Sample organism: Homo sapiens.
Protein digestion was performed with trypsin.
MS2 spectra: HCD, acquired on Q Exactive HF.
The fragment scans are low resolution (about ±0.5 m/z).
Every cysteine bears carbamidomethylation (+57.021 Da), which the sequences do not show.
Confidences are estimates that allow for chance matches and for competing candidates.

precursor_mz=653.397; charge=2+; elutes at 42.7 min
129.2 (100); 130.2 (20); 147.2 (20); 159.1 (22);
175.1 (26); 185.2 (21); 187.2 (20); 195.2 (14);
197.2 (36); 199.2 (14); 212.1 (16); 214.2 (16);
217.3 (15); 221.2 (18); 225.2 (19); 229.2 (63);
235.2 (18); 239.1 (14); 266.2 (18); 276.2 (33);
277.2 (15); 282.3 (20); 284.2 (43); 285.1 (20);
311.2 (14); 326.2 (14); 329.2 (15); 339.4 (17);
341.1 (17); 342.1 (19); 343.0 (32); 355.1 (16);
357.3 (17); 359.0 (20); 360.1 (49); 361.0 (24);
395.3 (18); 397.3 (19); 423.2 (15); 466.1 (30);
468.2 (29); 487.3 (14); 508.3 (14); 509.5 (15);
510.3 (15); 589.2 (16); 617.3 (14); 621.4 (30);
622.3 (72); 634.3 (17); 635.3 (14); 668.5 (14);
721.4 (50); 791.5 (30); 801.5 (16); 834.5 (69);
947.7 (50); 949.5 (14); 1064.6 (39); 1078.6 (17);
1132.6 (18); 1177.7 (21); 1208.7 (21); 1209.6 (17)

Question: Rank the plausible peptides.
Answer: KIDSAPLALLHK
ID confidence: 0.99

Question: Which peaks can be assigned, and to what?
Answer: [(129.2, "y1-H2O"), (284.2, "y2"), (1064.6, "y10"), (791.5, "y7"), (1177.7, "y11"), (147.2, "y1"), (225.2, "b2-NH3"), (397.3, "y3"), (266.2, "y2-H2O"), (357.3, "b3"), (214.2, "a2"), (329.2, "a3"), (487.3, "a5"), (949.5, "y9")]